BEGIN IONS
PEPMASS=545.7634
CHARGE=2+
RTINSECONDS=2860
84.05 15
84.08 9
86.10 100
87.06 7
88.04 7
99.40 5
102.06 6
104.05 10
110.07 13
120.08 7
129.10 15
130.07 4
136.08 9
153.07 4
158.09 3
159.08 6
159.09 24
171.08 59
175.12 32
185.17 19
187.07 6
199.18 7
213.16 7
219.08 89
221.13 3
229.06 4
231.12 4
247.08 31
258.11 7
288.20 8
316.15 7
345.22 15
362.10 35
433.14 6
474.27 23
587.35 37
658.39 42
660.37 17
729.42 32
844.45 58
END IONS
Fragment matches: 175.12: y1, 345.22: y3, 474.27: y4, 587.35: y5, 658.39: y6, 729.42: y7, 844.45: y8, 247.08: b2, 362.10: b3, 433.14: b4, 158.09: y1-NH3, 229.06: b2-H2O, 88.04: a1, 219.08: a2, 159.08: DA-CO internal, 187.07: DA internal, 258.11: DAA internal, 84.05: immonium E-H2O, 86.10: immonium L/I, 102.06: immonium E, 104.05: immonium M
Matches:
1. DMDAAIEAVR (99%)
PTMs: none | Precursor mass error: -0.2 ppm | Intensity explained: 71% | Cleavages seen: 7 of 9 | Observed mass: 1089.512 Da | Order not shown by the fragments: D1-M2, A8-V9

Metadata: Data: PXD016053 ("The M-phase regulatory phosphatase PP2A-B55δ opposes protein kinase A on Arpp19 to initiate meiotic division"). This one is from Xenopus laevis. Enzyme: trypsin. Note that the instrument was Q Exactive Plus.